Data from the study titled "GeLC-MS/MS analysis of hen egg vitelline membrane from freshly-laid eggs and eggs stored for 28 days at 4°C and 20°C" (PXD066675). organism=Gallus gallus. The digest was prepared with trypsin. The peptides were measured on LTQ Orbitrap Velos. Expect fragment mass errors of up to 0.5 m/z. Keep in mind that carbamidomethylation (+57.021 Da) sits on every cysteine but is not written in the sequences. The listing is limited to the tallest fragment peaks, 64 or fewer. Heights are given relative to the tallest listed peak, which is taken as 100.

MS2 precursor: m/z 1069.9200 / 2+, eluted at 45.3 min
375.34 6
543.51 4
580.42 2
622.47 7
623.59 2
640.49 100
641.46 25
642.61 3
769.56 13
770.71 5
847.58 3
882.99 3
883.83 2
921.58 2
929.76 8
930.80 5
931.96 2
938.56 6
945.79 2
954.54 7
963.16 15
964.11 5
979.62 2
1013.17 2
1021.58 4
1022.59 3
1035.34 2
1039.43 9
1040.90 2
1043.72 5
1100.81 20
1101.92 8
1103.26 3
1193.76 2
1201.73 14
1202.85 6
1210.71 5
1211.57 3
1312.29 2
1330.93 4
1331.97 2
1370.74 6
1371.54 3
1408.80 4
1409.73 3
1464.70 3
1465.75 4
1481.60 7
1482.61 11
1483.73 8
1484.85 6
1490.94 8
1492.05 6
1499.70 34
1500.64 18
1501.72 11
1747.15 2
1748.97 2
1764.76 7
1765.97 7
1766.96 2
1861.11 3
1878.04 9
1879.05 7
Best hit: DVCNCCETGNCEPPALSR
Probability: 99%
Monoisotopic mass: 2137.8285 Da | Precursor mass error: -1.4 ppm | Matched intensity: 78% | Bond coverage: 12 of 17 | Species: Gallus gallus | Precursor neutral mass: 2137.825 Da
Explained peaks: 640.49 [y6] | 1499.70 [b12] | 641.46 [y6 M+1] | 1100.81 [y10] | 1500.64 [b12 M+1] | 963.16 [y16²⁺] | 1201.73 [y11] | 769.56 [y7] | 1482.61 [b12-NH3] | 1039.43 [b8] | 1878.04 [b16] | 929.76 [y8] | 1101.92 [y10 M+1] | 1490.94 [y13] | 1483.73 [b12-NH3 M+1] | 1879.05 [b16 M+1] | 1481.60 [b12-H2O] | 622.47 [y6-H2O] | 1202.85 [y11 M+1] | 1370.74 [b11] | 938.56 [b7] | 1492.05 [y13 M+1] | 1043.72 [y9] | 1210.71 [b10] | 770.71 [y7 M+1] | 930.80 [y8 M+1] | 1021.58 [b8-H2O] | 1330.93 [y12] | 543.51 [y5] | 882.99 [y15²⁺] | 1211.57 [b10 M+1] | 1331.97 [y12 M+1]